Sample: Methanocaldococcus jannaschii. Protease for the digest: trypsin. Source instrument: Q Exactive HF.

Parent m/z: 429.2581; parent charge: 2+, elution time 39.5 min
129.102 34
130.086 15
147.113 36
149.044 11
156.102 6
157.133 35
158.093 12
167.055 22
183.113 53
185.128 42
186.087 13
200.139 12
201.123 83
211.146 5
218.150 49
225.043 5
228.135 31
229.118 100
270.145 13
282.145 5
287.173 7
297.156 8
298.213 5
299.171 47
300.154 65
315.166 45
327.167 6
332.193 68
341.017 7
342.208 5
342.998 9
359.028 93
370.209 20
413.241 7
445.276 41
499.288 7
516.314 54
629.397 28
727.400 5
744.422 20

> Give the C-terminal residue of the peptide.
Lysine (K).

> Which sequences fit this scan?
IDIALNAK (prob. 99%)

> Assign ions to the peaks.
147.113 (y1) | 218.150 (y2) | 332.193 (y3) | 445.276 (y4) | 516.314 (y5) | 629.397 (y6) | 744.422 (y7) | 229.118 (b2) | 413.241 (b4) | 129.102 (y1-18) | 130.086 (y1-17) | 200.139 (y2-18) | 315.166 (y3-17) | 499.288 (y5-17) | 727.400 (y7-17) | 201.123 (a2) | 157.133 (internal IA-28) | 158.093 (internal NA-28) | 185.128 (internal IA) | 186.087 (internal NA) | 228.135 (internal LN) | 298.213 (internal IAL) | 299.171 (internal ALN) | 300.154 (internal DIA) | 370.209 (internal ALNA)

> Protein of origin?
GMP synthase [glutamine-hydrolyzing] subunit A (guaAA, Q58970), residues 62 to 69.

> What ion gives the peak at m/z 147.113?
m/z 147.113 is due to y1, that is, the last residue (K), charge 1+.

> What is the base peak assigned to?
It is b2 at m/z 229.118: the first 2 residues (ID), charge 1+.

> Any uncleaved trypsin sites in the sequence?
No missed cleavages.